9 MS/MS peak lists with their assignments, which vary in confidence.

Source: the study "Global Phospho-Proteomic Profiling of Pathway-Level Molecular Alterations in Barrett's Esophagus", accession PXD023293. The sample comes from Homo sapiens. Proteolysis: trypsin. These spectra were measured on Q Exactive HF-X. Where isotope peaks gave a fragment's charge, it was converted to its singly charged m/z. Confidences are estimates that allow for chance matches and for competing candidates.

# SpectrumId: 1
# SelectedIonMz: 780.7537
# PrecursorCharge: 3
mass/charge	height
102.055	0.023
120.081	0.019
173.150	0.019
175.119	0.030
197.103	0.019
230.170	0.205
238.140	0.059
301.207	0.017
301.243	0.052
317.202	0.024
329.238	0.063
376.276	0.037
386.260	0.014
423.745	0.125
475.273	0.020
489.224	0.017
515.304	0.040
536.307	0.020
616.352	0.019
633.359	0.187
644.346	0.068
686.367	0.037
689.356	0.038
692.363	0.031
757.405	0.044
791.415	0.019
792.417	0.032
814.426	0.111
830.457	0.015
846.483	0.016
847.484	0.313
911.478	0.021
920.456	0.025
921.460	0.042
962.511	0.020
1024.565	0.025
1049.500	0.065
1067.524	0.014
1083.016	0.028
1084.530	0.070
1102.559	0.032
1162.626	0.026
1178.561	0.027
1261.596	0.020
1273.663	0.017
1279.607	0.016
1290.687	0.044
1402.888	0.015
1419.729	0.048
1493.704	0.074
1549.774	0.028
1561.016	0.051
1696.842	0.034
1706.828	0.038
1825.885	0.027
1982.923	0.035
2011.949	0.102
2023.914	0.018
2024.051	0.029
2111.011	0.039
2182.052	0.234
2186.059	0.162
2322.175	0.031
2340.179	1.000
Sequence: (+229.16)-SPSGGAAGPLLTPSQSLDGSRR
Probability correct: 90%
Bond coverage: 9 of 21
Taxon: Homo sapiens
Order taken from the database: P2-A6, L11-T12, P13-D18, G19-R21
Fragment assignments:
175.119  y1 +R
475.273  y4 +GSR
238.140  y4^2+
1102.559  y10
2024.051  y21
317.202  b1 +(+229.16)-S
686.367  b6
757.405  b7 +A
814.426  b8 +G
911.478  b9 +P
1024.565  b10 +L
386.260  a2
230.170  tag ion

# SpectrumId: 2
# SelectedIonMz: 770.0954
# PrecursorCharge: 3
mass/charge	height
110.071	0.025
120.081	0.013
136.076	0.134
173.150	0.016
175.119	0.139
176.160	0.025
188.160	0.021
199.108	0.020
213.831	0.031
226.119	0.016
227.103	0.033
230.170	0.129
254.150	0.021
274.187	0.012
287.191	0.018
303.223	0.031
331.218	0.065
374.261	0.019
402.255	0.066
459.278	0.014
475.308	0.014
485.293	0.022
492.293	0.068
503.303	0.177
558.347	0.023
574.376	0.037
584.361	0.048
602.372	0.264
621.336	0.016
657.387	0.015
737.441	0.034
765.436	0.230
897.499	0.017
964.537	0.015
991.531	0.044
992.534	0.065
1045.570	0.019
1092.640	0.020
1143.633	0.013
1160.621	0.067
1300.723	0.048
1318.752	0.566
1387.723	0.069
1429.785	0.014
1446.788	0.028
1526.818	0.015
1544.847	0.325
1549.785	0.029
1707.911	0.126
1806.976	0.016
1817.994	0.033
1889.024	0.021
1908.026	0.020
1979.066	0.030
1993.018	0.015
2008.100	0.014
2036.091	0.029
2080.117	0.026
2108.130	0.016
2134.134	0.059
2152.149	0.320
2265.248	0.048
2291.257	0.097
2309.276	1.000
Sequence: (+229.16)-TATVYPEPQNK(+229.16)EAFVR
Probability correct: 99%
Bond coverage: 12 of 15
Taxon: Homo sapiens
Order taken from the database: P8-Q9, N10-K11, A13-F14
Fragment assignments:
175.119  y1 +R
274.187  y2 +V
492.293  y4 +AF
621.336  y5 +E
1092.640  y7 +NK(+229.16)
1446.788  y10 +EPQ
331.218  b1 +(+229.16)-T
402.255  b2 +A
503.303  b3 +T
602.372  b4 +V
765.436  b5 +Y
991.531  b7 +PE
1300.723  y9-NH3
1526.818  y11-NH3
1889.024  y14-H2O
485.293  b3-H2O
584.361  b4-H2O
303.223  a1
374.261  a2
475.308  a3
574.376  a4
737.441  a5
558.347  int. K(+229.16)EA
897.499  int. PQNK(+229.16)EA
120.081  imm. F
136.076  imm. Y
230.170  tag ion

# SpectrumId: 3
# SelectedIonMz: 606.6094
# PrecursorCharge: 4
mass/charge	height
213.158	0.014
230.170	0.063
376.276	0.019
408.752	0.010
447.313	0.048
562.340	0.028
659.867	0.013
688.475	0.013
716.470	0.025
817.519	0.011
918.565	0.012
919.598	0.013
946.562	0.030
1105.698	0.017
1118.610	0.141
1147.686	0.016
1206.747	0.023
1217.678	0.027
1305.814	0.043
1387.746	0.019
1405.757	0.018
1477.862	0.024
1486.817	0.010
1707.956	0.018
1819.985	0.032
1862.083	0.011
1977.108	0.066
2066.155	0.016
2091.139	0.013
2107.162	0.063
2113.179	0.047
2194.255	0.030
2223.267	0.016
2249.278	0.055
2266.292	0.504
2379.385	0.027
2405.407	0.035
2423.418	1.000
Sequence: (+229.16)-K(+229.16)ETEGDVTSVK(+229.16)DAK(+229.16)
Probability correct: 99%
Bond coverage: 11 of 13
Taxon: Homo sapiens
Order taken from the database: K1-E2, G5-D6
Fragment assignments:
376.276  y1 +K(+229.16)
447.313  y2 +A
562.340  y3 +D
919.598  y4 +K(+229.16)
1105.698  y6 +SV
1206.747  y7 +T
1305.814  y8 +V
1477.862  y10 +GD
1707.956  y12 +TE
716.470  b2 +(+229.16)-K(+229.16)E
817.519  b3 +T
946.562  b4 +E
1118.610  b6 +GD
1217.678  b7 +V
659.867  b8^2+ +T
1405.757  b9 +S
1862.083  b11 +VK(+229.16)
1977.108  b12 +D
1819.985  y13-NH3
1387.746  b9-H2O
1486.817  b10-H2O
688.475  a2
918.565  a4
2423.418  parent
230.170  tag ion

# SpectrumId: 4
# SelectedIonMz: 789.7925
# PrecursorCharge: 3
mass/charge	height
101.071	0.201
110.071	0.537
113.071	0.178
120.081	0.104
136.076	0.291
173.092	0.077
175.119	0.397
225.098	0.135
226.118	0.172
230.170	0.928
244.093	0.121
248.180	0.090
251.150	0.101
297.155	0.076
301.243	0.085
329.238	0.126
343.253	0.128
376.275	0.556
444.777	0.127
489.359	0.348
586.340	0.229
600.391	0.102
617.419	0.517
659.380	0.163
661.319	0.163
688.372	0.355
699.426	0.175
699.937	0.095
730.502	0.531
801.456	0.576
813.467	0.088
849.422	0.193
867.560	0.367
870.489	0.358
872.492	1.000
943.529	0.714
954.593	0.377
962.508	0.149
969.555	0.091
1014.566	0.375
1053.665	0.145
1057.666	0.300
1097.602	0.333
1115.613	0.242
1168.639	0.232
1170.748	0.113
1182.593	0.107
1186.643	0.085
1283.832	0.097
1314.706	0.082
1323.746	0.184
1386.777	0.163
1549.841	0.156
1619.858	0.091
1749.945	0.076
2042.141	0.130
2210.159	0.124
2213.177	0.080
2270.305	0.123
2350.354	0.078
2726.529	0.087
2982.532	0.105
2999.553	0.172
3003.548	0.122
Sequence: (+229.16)-VTEELAAATAQVSHLQLK(+229.16)
Probability correct: 99%
Bond coverage: 15 of 17
Taxon: Homo sapiens
Order taken from the database: T2-E4
Fragment assignments:
376.275  y1 +K(+229.16)
489.359  y2 +L
617.419  y3 +Q
730.502  y4 +L
867.560  y5 +H
954.593  y6 +S
1053.665  y7 +V
329.238  b1 +(+229.16)-V
688.372  b4 +TEE
801.456  b5 +L
872.492  b6 +A
943.529  b7 +A
1014.566  b8 +A
1115.613  b9 +T
1186.643  b10 +A
1314.706  b11 +Q
600.391  y3-NH3
1097.602  b9-H2O
1168.639  b10-H2O
1619.858  b14-H2O
301.243  a1
173.092  int. AT
225.098  int. SH
251.150  int. HL
101.071  imm. Q
110.071  imm. H
230.170  tag ion

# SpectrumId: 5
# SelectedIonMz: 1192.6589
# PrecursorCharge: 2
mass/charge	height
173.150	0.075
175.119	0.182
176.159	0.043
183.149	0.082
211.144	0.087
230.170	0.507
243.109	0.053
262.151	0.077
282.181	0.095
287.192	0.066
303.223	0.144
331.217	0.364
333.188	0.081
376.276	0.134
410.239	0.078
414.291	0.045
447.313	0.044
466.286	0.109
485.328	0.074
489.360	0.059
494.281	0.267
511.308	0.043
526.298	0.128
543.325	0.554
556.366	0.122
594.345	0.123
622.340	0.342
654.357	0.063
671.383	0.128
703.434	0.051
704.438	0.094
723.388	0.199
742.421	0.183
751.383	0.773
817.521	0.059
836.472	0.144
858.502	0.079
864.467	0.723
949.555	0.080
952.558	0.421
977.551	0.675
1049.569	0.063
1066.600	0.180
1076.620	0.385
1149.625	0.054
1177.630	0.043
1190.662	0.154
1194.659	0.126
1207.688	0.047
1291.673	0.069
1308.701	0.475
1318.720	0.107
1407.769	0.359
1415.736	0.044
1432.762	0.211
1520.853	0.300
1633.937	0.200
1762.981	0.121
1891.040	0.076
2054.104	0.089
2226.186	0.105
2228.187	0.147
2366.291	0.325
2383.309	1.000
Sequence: (+229.16)-TYQELLVNQNPIAQPLASR
Probability correct: 99%
Bond coverage: 16 of 18
Taxon: Homo sapiens
Order taken from the database: P11-I12, P15-L16
Fragment assignments:
175.119  y1 +R
262.151  y2 +S
333.188  y3 +A
543.325  y5 +PL
671.383  y6 +Q
742.421  y7 +A
952.558  y9 +PI
1066.600  y10 +N
1194.659  y11 +Q
1308.701  y12 +N
1407.769  y13 +V
1520.853  y14 +L
1633.937  y15 +L
1762.981  y16 +E
1891.040  y17 +Q
2054.104  y18 +Y
331.217  b1 +(+229.16)-T
494.281  b2 +Y
622.340  b3 +Q
751.383  b4 +E
864.467  b5 +L
977.551  b6 +L
1076.620  b7 +V
1190.662  b8 +N
1318.720  b9 +Q
1432.762  b10 +N
526.298  y5-NH3
654.357  y6-NH3
1049.569  y10-NH3
1177.630  y11-NH3
1291.673  y12-NH3
1415.736  b10-NH3
303.223  a1
466.286  a2
594.345  a3
723.388  a4
836.472  a5
949.555  a6
183.149  int. PI-CO
211.144  int. PI
243.109  int. NQ
282.181  int. PIA
410.239  int. PIAQ
230.170  tag ion

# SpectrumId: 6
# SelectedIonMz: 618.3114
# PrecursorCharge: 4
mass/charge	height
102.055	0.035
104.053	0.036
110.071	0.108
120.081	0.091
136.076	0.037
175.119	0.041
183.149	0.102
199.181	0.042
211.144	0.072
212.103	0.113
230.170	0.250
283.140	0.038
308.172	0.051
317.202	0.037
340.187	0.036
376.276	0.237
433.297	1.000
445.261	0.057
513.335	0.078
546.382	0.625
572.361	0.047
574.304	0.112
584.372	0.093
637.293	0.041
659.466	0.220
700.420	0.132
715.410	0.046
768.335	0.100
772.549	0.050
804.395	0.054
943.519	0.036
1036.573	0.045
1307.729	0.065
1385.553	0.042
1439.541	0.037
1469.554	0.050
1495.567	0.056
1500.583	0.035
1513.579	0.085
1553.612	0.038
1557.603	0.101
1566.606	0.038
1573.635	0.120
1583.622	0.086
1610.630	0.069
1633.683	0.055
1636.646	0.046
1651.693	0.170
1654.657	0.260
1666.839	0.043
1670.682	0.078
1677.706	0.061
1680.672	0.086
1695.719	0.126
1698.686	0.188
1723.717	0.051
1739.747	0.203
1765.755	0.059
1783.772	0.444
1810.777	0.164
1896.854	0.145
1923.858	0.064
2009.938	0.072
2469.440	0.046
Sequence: (+229.16)-SSSGGSDSDRSVSGWNELGK(+229.16)
Probability correct: 60%
Lower-ranked matches: another sequence or form [40%]
Fragment assignments:
376.276  y1 +K(+229.16)
433.297  y2 +G
546.382  y3 +L
317.202  b1 +(+229.16)-S
102.055  imm. E
230.170  tag ion

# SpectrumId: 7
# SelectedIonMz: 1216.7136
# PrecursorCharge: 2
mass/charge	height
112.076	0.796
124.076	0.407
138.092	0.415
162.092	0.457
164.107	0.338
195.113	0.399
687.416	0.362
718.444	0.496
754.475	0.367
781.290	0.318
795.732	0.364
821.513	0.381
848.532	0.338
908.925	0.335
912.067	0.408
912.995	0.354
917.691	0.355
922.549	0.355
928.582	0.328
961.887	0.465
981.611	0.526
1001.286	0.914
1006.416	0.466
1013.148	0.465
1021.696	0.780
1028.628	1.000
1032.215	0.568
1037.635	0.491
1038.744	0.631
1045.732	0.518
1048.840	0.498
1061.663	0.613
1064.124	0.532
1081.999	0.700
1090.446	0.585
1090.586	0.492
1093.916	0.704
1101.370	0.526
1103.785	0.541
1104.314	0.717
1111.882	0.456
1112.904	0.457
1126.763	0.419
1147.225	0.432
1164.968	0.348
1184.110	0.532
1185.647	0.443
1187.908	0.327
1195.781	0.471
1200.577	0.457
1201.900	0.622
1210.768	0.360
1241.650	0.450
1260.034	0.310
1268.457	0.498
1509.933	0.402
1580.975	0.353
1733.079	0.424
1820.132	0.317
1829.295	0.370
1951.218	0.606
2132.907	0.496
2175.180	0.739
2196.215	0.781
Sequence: no reliable match

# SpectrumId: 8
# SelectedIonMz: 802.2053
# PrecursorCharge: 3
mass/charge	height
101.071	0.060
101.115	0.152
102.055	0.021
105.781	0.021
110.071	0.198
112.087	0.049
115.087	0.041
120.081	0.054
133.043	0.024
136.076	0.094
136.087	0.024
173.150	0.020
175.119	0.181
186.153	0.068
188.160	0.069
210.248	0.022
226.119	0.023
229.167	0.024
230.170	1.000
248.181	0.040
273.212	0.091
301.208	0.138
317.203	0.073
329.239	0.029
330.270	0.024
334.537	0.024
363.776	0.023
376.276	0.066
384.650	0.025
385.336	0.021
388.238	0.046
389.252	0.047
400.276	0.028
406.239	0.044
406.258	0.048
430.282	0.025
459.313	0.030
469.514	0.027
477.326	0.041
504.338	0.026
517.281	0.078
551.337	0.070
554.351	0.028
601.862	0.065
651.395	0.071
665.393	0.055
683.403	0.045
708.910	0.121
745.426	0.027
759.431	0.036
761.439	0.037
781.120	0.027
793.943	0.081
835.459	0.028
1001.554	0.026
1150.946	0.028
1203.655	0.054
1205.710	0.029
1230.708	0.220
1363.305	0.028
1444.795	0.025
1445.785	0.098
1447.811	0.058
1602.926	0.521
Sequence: unidentified

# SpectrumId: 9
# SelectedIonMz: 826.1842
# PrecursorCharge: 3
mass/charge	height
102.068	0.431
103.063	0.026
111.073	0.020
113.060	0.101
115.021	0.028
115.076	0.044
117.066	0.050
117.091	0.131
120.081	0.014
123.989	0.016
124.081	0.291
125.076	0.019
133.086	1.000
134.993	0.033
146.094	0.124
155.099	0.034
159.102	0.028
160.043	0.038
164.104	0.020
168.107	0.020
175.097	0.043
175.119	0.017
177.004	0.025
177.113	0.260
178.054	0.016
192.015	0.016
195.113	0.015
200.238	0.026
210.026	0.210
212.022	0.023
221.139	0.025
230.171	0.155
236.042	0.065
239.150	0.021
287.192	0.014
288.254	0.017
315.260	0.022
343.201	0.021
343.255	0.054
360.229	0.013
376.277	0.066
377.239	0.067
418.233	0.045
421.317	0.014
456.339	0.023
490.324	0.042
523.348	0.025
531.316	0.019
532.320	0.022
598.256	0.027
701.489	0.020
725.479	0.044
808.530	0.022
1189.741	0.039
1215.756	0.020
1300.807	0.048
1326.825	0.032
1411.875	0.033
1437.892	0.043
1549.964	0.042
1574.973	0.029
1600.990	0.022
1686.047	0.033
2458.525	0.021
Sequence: unassigned